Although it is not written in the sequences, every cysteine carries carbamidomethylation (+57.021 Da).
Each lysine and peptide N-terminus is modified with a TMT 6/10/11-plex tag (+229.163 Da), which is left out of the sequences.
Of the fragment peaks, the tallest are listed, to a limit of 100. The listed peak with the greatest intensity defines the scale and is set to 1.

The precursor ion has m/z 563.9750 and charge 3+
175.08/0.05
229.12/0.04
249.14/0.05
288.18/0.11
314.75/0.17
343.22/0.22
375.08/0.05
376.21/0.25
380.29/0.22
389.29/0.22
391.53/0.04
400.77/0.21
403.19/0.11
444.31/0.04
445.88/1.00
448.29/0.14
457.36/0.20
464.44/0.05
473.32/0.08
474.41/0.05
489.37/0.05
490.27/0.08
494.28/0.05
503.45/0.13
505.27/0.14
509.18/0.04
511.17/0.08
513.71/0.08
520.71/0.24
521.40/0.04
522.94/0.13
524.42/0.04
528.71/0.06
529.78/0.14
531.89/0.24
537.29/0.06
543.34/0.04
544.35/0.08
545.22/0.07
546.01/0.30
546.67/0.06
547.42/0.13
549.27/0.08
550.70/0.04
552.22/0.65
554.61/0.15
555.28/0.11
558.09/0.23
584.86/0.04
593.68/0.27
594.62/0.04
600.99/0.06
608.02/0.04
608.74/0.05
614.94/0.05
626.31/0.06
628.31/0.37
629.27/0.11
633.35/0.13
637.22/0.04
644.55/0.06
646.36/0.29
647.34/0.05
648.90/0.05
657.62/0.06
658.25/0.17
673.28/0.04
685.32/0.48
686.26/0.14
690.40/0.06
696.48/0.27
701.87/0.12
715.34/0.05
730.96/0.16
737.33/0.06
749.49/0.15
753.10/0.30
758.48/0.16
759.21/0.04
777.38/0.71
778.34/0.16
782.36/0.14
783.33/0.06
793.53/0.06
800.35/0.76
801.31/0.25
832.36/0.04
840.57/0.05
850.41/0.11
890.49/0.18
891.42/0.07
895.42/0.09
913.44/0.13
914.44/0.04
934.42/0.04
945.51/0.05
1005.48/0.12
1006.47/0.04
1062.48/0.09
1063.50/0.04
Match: TITTMIDGPQDLR - 0.99
Modified residues: only the fixed ones
Monoisotopic mass: 1688.8970 Da
Observed mass: 1688.903 Da
Residues whose order the peaks leave open: T1-I2, P9-Q10
Peaks accounted for: y1 175.08, y2 288.18, y3 403.19, y5 628.31, y6 685.32, y6(2+) 343.22, y7 800.35, y7(2+) 400.77, y8 913.44, y8(2+) 457.36, b2 444.31, b4 646.36, b5 777.38, b6 890.49, b6(2+) 445.88, b7 1005.48, b7(2+) 503.45, b8 1062.48, b8(2+) 531.89, b11(2+) 701.87, b12(2+) 758.48, y7-18 782.36, y8-18 895.42, y9(2+) or b8-18(2+) 522.94, b12-18(2+) or a5 749.49, precursor-18(3+) 558.09, y5+i 629.27, b4+i 647.34, y6+i 686.26, b5+i 778.34, y7+i 801.31, b6+i 891.42, y8+i 914.44, b7+i 1006.47, b8+i 1063.50

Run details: The sample comes from Homo sapiens. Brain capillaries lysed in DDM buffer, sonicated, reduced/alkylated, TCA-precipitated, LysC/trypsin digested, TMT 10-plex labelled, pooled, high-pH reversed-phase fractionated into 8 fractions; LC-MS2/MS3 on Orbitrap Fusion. Protein digestion was performed with trypsin. MS instrument: Orbitrap Fusion | fragmentation: CID. Fragments were measured at unit resolution, so match them within 0.5 m/z.